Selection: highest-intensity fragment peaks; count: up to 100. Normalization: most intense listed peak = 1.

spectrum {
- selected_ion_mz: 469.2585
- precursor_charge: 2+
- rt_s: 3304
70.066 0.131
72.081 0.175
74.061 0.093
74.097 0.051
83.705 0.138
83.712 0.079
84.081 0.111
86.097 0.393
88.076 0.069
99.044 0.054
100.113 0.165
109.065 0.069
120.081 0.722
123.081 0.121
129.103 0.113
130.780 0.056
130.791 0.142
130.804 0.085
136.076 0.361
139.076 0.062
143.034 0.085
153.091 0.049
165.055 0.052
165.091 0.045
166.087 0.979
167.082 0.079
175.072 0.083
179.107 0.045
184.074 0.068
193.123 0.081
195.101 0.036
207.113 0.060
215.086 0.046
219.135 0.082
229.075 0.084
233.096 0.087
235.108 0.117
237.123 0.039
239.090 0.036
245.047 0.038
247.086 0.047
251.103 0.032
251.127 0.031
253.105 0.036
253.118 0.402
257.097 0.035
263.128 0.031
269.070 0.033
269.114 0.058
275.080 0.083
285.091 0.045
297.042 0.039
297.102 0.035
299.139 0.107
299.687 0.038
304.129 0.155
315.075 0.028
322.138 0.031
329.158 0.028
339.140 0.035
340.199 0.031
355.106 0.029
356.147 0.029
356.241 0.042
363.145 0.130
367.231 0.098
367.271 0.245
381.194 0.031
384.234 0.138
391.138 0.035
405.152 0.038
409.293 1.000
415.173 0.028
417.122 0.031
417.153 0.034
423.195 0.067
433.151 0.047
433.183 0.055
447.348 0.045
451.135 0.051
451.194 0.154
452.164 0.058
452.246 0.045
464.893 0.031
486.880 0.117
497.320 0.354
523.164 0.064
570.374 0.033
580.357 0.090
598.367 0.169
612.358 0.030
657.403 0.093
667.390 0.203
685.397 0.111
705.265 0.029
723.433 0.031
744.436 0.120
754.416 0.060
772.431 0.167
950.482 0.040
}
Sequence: RQVLTSSF - firm
Modified residues: none | Formula: C41H68N12O13 | Calculated mass: 936.5029 Da | Explained intensity: 42% | Bond coverage: 5 of 7 | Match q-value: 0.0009 | Stretches of unproven order: R1-V3
Peak identities: 72.081 imm V; 74.061 imm T; 86.097 imm L/I; 120.081 imm F; 166.087 y(1); 235.108 y(2)-H2O; 253.118 y(2); 299.687 b(5)^2+; 322.138 y(3)-H2O; 356.241 a(3); 384.234 b(3); 497.320 b(4); 570.374 a(5); 580.357 b(5)-H2O; 598.367 b(5); 657.403 a(6); 667.390 b(6)-H2O; 685.397 b(6); 744.436 a(7); 754.416 b(7)-H2O; 772.431 b(7)

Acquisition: The sample was taken from Homo sapiens. The study sought tumor-specific antigens for an anti-leukemia vaccine by deep profiling of MHC class I-presented peptides from primary acute myeloid leukemia samples of 19 patients. Immunopeptidomes were searched against personalized canonical proteomes derived from each patient's RNA sequencing. One patient sample was expanded as a xenograft tumor in immunodeficient mice. Recorded for this sample: material: leukemic blasts; clinical group: acute myeloid leukemia; extract: MHC class I peptides. The peptides were not produced by a protease digestion step. Mass spectrometer: Q Exactive HF.